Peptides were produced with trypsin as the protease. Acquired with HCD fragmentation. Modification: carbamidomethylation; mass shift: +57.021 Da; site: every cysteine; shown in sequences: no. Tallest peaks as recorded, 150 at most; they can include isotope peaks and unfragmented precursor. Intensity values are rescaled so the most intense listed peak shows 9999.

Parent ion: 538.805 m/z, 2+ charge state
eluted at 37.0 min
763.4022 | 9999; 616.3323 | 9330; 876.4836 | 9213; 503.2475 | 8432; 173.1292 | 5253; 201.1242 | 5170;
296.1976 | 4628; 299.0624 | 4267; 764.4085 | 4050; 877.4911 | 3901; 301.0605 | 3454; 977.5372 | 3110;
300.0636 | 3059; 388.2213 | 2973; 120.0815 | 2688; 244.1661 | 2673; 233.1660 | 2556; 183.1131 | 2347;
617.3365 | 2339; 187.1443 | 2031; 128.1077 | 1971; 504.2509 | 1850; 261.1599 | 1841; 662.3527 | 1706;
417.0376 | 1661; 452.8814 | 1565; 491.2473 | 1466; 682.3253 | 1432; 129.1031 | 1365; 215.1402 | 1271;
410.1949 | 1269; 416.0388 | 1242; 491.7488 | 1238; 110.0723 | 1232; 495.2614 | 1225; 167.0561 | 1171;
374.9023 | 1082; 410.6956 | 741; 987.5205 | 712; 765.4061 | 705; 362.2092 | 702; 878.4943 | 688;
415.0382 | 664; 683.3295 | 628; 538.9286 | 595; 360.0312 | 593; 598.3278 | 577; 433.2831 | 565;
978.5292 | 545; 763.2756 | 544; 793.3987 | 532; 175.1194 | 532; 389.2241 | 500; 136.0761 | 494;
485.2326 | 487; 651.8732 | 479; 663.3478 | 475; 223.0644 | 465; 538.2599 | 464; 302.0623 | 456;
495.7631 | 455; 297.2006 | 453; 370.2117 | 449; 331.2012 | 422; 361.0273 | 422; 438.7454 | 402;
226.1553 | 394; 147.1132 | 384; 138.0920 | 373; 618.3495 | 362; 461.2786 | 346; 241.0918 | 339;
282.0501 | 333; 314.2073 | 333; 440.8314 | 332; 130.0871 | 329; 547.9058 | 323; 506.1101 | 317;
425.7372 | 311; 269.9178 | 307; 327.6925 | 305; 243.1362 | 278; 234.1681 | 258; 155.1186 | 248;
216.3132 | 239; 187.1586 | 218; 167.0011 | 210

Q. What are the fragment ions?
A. 147.1132 (y1 +K) | 244.1661 (y2 +P) | 331.2012 (y3 +S) | 388.2213 (y4 +G) | 503.2475 (y5 +N[Deamidated]) | 616.3323 (y6 +L) | 763.4022 (y7 +F) | 876.4836 (y8 +L) | 438.7454 (y8²⁺) | 977.5372 (y9 +T) | 201.1242 (b2 +VT) | 314.2073 (b3 +L) | 461.2786 (b4 +F) | 129.1031 (y1-H2O) | 130.0871 (y1-NH3) | 226.1553 (y2-H2O) | 370.2117 (y4-H2O) | 485.2326 (y5-H2O) | 598.3278 (y6-H2O) | 183.1131 (b2-H2O) | 296.1976 (b3-H2O) | 173.1292 (a2) | 433.2831 (a4) | 187.1443 (TL-CO internal) | 215.1402 (TL internal) | 233.1660 (LF-CO internal) | 261.1599 (LF internal) | 362.2092 (TLF internal) | 120.0815 (imm. F) | 234.1681 (LF-CO internal+i) | 297.2006 (b3-H2O+i) | 389.2241 (y4+i) | 504.2509 (y5+i) | 617.3365 (y6+i) | 764.4085 (y7+i) | 765.4061 (y7+2i) | 877.4911 (y8+i) | 878.4943 (y8+2i)

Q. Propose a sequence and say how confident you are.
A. VTLFLN[Deamidated]GSPK
ID confidence: 99%

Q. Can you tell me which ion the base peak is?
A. It is y7 at m/z 763.4022: the last 7 residues (FLNGSPK), charge 1+.